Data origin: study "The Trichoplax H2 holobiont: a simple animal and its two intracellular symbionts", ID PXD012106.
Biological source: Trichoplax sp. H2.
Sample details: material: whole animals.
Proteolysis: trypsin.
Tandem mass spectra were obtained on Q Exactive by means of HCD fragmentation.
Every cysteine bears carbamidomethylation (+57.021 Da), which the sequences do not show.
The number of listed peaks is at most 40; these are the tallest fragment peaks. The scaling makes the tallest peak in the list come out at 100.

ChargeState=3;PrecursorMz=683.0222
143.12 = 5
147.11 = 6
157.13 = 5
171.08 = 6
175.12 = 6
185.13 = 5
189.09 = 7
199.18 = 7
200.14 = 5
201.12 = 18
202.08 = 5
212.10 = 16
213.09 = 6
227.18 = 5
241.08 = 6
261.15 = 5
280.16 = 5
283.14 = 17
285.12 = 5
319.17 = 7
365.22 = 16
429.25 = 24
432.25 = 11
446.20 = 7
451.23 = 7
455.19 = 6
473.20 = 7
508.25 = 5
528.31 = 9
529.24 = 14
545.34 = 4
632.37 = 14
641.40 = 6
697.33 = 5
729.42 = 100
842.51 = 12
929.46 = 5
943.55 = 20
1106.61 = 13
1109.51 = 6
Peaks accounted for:
175.12	y1 +R
319.17	y3 +GS
432.25	y4 +L
545.34	y5 +L
632.37	y6 +S
729.42	y7 +P
365.22	y7++
842.51	y8 +L
943.55	y9 +T
1106.61	y10 +Y
189.09	b2 +ST
528.31	y5-NH3
171.08	b2-H2O
285.12	b3-H2O
473.20	b5-H2O
199.18	int. LL-CO
201.12	int. SL
202.08	int. NS
212.10	int. PN
227.18	int. LL
283.14	int. APN
451.23	int. PAPNA
Top hit: STNSTPAPNAYTLPSLLGSR
Match confidence: confident
Modifications: none; Calculated mass: 2046.0382 Da; Error: +3.2 ppm; From protein: Uncharacterized protein (TRIADDRAFT_33050, B3SC03); Protein positions: 120-139; Order not fixed by the main ion series: S1-T2, N3-A10, G18-S19